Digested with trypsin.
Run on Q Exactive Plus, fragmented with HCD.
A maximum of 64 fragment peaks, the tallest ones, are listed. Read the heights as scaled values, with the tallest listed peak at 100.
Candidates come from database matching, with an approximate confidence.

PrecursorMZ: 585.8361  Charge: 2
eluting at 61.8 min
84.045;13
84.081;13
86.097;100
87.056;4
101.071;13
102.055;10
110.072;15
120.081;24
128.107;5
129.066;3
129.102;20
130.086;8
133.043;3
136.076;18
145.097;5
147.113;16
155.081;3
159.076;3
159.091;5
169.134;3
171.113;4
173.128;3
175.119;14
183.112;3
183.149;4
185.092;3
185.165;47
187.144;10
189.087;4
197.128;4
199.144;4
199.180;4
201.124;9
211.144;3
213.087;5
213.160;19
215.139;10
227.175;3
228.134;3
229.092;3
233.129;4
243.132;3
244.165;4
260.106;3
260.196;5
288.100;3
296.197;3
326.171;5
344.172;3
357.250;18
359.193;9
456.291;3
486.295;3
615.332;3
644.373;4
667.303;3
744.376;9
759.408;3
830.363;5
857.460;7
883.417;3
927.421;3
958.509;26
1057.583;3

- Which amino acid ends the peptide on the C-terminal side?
  Lysine (K)

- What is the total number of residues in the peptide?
  Length: 10 residues.

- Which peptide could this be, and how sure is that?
  IVTLEEEPIK, 99%

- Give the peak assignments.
    84.045 imm E-H2O
  84.081 imm K-NH3
  86.097 imm L/I
  102.055 imm E
  129.102 y1-H2O
  130.086 y1-NH3
  147.113 y1
  173.128 int. VT-CO
  183.112 int. VT-H2O
  183.149 int. PI-CO
  185.165 a2
  187.144 int. TL-CO
  197.128 int. TL-H2O
  201.124 int. VT
  211.144 int. PI
  213.160 b2
  215.139 int. TL
  243.132 int. LE
  260.196 y2
  296.197 b3-H2O
  357.250 y3
  486.295 y4
  615.332 y5
  744.376 y6
  857.460 y7
  958.509 y8
  1057.583 y9

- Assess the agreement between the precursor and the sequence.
  Calculated m/z: 585.8345; error: +2.8 ppm.

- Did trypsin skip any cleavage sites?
  The peptide contains none.

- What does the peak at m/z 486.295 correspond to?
  The ion y4 accounts for m/z 486.295: the last 4 residues (EPIK), charge 1+.

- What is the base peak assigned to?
  m/z 86.097 represents imm L/I, namely the immonium ion of leucine or isoleucine.